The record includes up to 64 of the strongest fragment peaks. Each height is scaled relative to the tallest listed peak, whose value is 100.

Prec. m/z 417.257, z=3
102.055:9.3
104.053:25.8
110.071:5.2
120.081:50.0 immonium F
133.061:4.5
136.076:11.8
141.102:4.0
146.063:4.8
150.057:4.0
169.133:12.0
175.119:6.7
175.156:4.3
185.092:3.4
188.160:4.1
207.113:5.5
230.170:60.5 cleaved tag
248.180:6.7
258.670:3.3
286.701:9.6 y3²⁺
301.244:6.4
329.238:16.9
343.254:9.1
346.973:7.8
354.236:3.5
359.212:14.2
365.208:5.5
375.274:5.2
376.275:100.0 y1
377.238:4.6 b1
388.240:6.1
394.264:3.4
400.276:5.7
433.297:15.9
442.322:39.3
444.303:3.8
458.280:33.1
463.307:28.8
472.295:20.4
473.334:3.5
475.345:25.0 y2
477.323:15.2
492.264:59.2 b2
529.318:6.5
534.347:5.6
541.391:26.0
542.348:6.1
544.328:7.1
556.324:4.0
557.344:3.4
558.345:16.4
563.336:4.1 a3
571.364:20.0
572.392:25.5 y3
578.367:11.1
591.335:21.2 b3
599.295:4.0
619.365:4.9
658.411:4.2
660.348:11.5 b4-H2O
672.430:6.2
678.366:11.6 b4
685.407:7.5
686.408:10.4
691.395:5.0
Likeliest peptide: (+229.16)-FDVSPVK(+229.16)
Confidence in the match: 95%
Modifications: a TMT 6/10/11-plex tag on the N-terminus and a TMT 6/10/11-plex tag on K7
Theoretical neutral mass: 1248.7484 Da
Share of listed intensity explained: 43%
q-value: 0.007

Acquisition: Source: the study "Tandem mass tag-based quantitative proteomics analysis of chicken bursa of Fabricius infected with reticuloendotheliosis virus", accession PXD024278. Sample species: Gallus gallus. The proteins underwent trypsin digestion. The mass spectrometer used was Q Exactive Plus, with HCD as the fragmentation method.